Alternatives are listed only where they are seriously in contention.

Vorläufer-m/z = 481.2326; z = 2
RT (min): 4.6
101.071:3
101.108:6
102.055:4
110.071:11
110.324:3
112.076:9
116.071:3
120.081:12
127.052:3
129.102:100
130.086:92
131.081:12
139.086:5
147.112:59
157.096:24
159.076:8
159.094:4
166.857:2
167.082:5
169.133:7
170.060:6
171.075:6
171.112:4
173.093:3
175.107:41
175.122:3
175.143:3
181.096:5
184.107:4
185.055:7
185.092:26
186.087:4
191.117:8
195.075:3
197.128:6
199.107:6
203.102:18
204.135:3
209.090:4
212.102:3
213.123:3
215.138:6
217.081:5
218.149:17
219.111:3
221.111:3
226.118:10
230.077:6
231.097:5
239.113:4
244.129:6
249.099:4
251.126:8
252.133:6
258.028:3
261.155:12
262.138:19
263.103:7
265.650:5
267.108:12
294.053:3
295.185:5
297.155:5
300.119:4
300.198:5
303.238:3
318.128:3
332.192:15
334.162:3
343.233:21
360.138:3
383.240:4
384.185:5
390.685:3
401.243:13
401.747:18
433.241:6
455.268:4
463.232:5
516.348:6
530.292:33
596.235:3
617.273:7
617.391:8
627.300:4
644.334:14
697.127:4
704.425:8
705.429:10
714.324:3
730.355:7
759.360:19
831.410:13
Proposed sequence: TTDNPTANK
Confidence in the match: 99%
Molecular formula: C38H64N12O17
Mass error: -0.6 ppm
Intensity explained: 49%
Backbone bonds with an ion: 7 of 8
Marked peaks: 101.108 (imm K); 129.102 (y1-H2O); 130.086 (y1-NH3); 147.112 (y1); 175.107 (a2); 185.092 (b2-H2O); 203.102 (b2); 244.129 (y2-NH3); 261.155 (y2); 265.650 (y5²⁺); 300.119 (b3-H2O); 318.128 (b3); 332.192 (y3); 384.185 (NPTA internal); 433.241 (y4); 530.292 (y5); 644.334 (y6); 759.360 (y7)

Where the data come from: Proteins were proteolysed with trypsin. The instrument was Q Exactive, and the fragmentation method was HCD.